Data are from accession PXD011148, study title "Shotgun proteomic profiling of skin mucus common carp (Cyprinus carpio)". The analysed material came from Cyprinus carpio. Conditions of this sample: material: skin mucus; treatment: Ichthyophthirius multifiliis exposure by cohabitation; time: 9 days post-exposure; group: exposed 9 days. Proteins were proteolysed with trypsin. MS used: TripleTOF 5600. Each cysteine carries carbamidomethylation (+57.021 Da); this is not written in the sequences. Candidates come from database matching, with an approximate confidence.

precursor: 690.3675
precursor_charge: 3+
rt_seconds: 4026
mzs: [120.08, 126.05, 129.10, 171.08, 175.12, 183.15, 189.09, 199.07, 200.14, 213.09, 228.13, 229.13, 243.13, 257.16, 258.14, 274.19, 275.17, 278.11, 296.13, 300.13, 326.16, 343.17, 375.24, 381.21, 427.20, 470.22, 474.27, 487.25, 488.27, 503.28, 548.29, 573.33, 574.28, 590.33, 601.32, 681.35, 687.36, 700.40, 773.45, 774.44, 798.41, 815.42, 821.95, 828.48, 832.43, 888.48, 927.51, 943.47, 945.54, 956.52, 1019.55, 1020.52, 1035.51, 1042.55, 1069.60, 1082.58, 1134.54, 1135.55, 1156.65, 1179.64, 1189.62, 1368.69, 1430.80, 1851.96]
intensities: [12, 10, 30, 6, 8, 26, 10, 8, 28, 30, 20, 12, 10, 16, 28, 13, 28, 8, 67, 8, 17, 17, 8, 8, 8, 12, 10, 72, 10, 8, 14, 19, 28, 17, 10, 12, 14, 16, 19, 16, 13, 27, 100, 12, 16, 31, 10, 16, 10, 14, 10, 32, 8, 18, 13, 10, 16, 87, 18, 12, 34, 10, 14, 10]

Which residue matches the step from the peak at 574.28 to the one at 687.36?
Spacing 113.08 -> leucine or isoleucine (L/I), residue mass 113.08.

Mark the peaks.
  275.17 y2 +QK
  487.25 y4 +PD
  574.28 y5 +S
  687.36 y6 +L
  815.42 y7 +Q
  943.47 y8 +Q
  1042.55 y9 +V
  1189.62 y10 +F
  1430.80 y12 +IK
  821.95 y14 2+ +PD
  129.10 y1-H2O
  257.16 y2-H2O
  258.14 y2-NH3
  470.22 y4-NH3
  798.41 y7-NH3
  199.07 b2-H2O
  296.13 b3-H2O
  189.09 a2
  700.40 internal-PDIKFV
  120.08 F immonium

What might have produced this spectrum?
ESPLPDIKFVQQLSPDQK (confidence 0.99)

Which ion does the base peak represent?
At m/z 821.95 the ion is y14 2+, which denotes the last 14 residues (PDIKFVQQLSPDQK), charge 2+.

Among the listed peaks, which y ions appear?
y2, y4, y5, y6, y7, y8, y9, y10, y12 and y14.